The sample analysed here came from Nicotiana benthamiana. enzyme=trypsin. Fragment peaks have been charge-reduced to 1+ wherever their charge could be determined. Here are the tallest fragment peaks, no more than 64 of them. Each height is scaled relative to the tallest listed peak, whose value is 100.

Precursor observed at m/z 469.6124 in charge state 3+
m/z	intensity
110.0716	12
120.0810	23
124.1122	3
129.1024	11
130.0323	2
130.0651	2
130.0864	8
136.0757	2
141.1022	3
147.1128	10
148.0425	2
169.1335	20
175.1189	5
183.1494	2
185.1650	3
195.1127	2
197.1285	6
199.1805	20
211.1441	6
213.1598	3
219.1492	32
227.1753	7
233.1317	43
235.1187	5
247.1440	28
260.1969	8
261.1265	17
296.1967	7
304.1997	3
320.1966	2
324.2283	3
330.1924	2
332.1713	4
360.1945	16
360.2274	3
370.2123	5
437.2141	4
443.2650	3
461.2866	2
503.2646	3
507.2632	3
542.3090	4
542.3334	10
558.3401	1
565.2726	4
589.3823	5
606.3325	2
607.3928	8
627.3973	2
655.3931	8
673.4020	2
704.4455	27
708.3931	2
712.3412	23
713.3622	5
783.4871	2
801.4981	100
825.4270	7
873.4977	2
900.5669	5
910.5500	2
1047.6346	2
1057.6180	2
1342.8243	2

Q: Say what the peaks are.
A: y1 +K (147.11) | y2 +I (260.20) | y5 +HPL (607.39) | y5 2+ (304.20) | y6 +P (704.45) | y7 +P (801.50) | y8 +V (900.57) | y9 +F (1047.63) | b2 +M[Oxidation]L (261.13) | b3 +V (360.19) | b4 +F (507.26) | b5 +V (606.33) | y1-H2O (129.10) | y1-NH3 (130.09) | b2-CH4SO (197.13) | b3-CH4SO (296.20) | b4-CH4SO (443.27) | b5-CH4SO (542.33) | b8-CH4SO (873.50) | a2 (233.13) | int PL-CO (183.15) | int LV-CO (185.17) | int PP (195.11) | int LI-CO (199.18) | int PL (211.14) | int LV (213.16) | int VF-CO (219.15) | int LI (227.18) | int PH (235.12) | int VF (247.14) | int PLI (324.23) | int PPH (332.17) | int LVF (360.23) | int HPLI (461.29) | int PPHPL (542.31) | int PHPLI (558.34) | int PPHPLI (655.39) | Imm-H (110.07) | Imm-F (120.08)

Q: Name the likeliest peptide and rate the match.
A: M[Oxidation]LVFVPPHPLIK, probability 0.99

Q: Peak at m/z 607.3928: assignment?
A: That peak, m/z 607.3928, is y5: the last 5 residues (HPLIK), charge 1+.